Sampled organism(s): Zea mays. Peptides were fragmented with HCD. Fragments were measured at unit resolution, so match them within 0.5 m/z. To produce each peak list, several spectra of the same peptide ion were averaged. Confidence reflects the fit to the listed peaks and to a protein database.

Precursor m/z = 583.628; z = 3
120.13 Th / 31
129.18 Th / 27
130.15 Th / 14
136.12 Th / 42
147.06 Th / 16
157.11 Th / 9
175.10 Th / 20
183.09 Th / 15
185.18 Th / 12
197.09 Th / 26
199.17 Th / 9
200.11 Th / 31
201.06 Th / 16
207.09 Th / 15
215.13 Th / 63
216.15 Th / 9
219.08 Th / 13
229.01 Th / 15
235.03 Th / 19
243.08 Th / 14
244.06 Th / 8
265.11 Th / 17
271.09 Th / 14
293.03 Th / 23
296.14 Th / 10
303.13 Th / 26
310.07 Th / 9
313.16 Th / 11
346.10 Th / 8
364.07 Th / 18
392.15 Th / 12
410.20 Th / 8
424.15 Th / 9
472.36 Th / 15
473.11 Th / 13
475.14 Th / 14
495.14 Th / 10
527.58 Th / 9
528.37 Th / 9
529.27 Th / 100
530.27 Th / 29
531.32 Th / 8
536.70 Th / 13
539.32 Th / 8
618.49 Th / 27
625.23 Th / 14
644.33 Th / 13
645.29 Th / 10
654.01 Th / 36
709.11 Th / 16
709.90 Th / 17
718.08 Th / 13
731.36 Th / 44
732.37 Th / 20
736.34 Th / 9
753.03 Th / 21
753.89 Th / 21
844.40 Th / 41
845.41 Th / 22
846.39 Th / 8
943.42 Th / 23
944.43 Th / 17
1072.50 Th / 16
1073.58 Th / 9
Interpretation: ELAQ[Deamidated]AYEVLSDPEKR
Certainty: very high
Runners-up: none
Modified residues: deamidation on Q4
Order not fixed by the main ion series: E1-L2, A3-Q4, P12-E13
Fragment annotation:
120.13 Th / 31 ?
129.18 Th / 27 ?
130.15 Th / 14 ?
136.12 Th / 42 imm. Y
147.06 Th / 16 ?
157.11 Th / 9 y1-H2O
175.10 Th / 20 y1
183.09 Th / 15 ?
185.18 Th / 12 ?
197.09 Th / 26 ?
199.17 Th / 9 ?
200.11 Th / 31 ?
201.06 Th / 16 ?
207.09 Th / 15 ?
215.13 Th / 63 a2
216.15 Th / 9 ?
219.08 Th / 13 ?
229.01 Th / 15 ?
235.03 Th / 19 ?
243.08 Th / 14 b2
244.06 Th / 8 ?
265.11 Th / 17 y4^2
271.09 Th / 14 ?
293.03 Th / 23 ?
296.14 Th / 10 b3-H2O
303.13 Th / 26 y2
310.07 Th / 9 ?
313.16 Th / 11 ?
346.10 Th / 8 ?
364.07 Th / 18 ?
392.15 Th / 12 ?
410.20 Th / 8 ?
424.15 Th / 9 ?
472.36 Th / 15 y8^2
473.11 Th / 13 ?
475.14 Th / 14 ?
495.14 Th / 10 ?
527.58 Th / 9 ?
528.37 Th / 9 ?
529.27 Th / 100 y4
530.27 Th / 29 y4 13C
531.32 Th / 8 ?
536.70 Th / 13 y9^2
539.32 Th / 8 ?
618.49 Th / 27 y10^2
625.23 Th / 14 ?
644.33 Th / 13 y5
645.29 Th / 10 ?
654.01 Th / 36 y11^2
709.11 Th / 16 ?
709.90 Th / 17 ?
718.08 Th / 13 ?
731.36 Th / 44 y6
732.37 Th / 20 y6 13C
736.34 Th / 9 ?
753.03 Th / 21 ?
753.89 Th / 21 ?
844.40 Th / 41 y7
845.41 Th / 22 y7 13C
846.39 Th / 8 ?
943.42 Th / 23 y8
944.43 Th / 17 y8 13C
1072.50 Th / 16 y9
1073.58 Th / 9 y9 13C